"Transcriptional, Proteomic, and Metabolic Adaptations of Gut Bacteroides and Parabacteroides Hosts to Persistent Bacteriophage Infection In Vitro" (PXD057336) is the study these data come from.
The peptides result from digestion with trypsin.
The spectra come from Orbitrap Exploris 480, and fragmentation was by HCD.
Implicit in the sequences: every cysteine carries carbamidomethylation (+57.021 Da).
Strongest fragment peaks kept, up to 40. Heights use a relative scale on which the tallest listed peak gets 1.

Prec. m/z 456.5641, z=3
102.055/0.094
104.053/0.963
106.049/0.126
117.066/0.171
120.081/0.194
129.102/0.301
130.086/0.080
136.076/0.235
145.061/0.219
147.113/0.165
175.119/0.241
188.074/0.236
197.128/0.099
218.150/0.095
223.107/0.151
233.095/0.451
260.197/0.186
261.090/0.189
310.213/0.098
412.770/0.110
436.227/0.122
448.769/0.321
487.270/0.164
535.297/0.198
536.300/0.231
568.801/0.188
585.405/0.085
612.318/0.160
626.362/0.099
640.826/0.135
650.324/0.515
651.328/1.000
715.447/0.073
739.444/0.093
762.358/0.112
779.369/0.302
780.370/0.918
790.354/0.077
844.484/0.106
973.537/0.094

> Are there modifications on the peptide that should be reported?
No, nothing to report.

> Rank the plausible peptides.
SGSYEEVLREAK
Reliability: 99%

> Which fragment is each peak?
  129.102 y1-H2O
  136.076 Y immonium
  145.061 b2
  568.801 y9^2+
  117.066 a2
  147.113 y1
  487.270 y8^2+
  612.318 y10^2+
  640.826 y11^2+
  844.484 y7
  218.150 y2
  102.055 E immonium
  973.537 y8
  130.086 y1-NH3
  715.447 y6
Probably mixed in: MEDVNFR, charge 2, m/z 455.71; its peaks: y1 175.119, b2 261.090, y3 436.227, y4 535.297, y5 650.324, y6 779.369